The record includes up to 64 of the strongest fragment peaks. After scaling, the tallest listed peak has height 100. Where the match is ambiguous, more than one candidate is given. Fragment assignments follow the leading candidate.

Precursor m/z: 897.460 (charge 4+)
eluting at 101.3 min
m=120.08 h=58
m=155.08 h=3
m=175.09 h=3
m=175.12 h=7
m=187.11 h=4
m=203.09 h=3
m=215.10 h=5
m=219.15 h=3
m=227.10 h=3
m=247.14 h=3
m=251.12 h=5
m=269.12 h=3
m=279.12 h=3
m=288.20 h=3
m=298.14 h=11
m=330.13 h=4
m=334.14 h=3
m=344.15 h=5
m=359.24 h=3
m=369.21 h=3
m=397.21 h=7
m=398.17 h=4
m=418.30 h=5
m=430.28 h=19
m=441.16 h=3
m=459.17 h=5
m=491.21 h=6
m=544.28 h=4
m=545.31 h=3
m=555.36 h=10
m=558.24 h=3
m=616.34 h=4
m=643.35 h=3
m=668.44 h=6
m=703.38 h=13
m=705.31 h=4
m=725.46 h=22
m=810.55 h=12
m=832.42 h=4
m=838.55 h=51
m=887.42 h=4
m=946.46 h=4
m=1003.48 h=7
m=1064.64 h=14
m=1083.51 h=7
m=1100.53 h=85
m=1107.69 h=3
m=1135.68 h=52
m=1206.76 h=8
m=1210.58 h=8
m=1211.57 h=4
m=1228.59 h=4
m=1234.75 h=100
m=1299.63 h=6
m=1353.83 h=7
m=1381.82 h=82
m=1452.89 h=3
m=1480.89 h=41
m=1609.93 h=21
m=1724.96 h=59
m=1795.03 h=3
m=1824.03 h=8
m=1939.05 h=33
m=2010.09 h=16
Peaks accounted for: 120.08: immonium F | 155.08: internal PG | 175.09: internal MA-CO | 175.12: y1 | 187.11: internal DV-CO | 203.09: internal MA | 215.10: internal DV | 219.15: internal VF-CO | 227.10: internal PE | 247.14: internal VF | 251.12: internal FM-CO | 269.12: internal PGN | 279.12: internal FM | 288.20: y2 | 298.14: internal PEA | 330.13: internal DVD | 344.15: internal VED | 359.24: y3 | 397.21: internal GIPE | 398.17: internal PGNE | 418.30: b1 | 430.28: y4 | 459.17: internal EDVD | 491.21: internal FVED | 544.28: internal PEAVF | 545.31: y5 | 555.36: b2 | 616.34: y6 | 643.35: internal PEAVFV | 668.44: b3 | 703.38: y7 | 725.46: b4 | 810.55: a5 | 832.42: y8 | 838.55: b5 | 946.46: y9 | 1003.48: y10 | 1064.64: b7 | 1083.51: y11-NH3 | 1100.53: y11 | 1107.69: a8 | 1135.68: b8 | 1206.76: a9 | 1210.58: y12-H2O | 1211.57: y12-NH3 | 1228.59: y12 | 1234.75: b9 | 1299.63: y13 | 1353.83: a10 | 1381.82: b10 | 1452.89: a11 | 1480.89: b11 | 1609.93: b12 | 1724.96: b13 | 1824.03: b14 | 1939.05: b15 | 2010.09: b16
Top candidate: [TMTpro]-LHLGIPEAVFVEDVDAFMAQPGNESADAALR (confident, 99%)
Mods: a TMTpro tag on the N-terminus; Explained intensity: 98%; Backbone bonds with an ion: 28 of 30; Taxon: Rattus norvegicus; Measured neutral mass: 3585.811 Da; Stretches of unproven order: P6-E7, F17-M18

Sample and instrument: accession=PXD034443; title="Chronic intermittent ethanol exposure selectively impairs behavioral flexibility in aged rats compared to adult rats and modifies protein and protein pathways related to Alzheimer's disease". organism=Rattus norvegicus. Sample conditions: material: hippocampus; time: aged (70 weeks old at start); tmt mix: ethanol gavage and water gavage rats; fraction: 23. Protease used: trypsin. Run on Q Exactive HF.